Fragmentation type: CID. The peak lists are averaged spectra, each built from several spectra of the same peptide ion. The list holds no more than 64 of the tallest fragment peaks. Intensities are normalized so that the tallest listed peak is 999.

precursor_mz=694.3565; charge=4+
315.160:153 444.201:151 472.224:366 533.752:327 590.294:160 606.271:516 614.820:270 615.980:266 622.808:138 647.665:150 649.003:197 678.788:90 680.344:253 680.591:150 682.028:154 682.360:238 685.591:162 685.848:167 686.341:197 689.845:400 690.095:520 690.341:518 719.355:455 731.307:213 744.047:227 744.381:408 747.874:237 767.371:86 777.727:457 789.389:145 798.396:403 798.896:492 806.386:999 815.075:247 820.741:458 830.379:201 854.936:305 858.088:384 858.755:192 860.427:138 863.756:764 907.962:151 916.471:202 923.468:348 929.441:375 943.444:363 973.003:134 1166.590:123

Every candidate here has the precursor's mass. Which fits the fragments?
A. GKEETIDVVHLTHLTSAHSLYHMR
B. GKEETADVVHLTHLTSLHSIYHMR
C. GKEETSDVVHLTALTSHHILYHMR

GKEETADVVHLTHLTSLHSIYHMR (B). Totals of matched b and y ions: 13 for A, 27 for B and 9 for C.

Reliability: secure
Matched peaks:
ion	m/z
b3+	315.160
b4+	444.201
y7++	472.224
b10++	533.752
b11++	590.294
y4+	606.271
y15+++	615.980
y10++	622.808
y16+++	649.003
y17+++	682.028
y17+++ isotope	682.360
p-H2O++++	689.845
p-NH3++++	690.095
p-NH3++++ isotope	690.341
y5+	719.355
b7+	731.307
y19+++	744.047
y19+++ isotope	744.381
y12++	747.874
y20+++	777.727
y13++	798.396
y13++ isotope	798.896
y6+	806.386
y21+++	820.741
b8+	830.379
y14++	854.936
y22+++	863.756
b17-NH3++	907.962
b17++	916.471
y15++	923.468
b9+	929.441
y7+	943.444
y16++	973.003
b21++	1166.590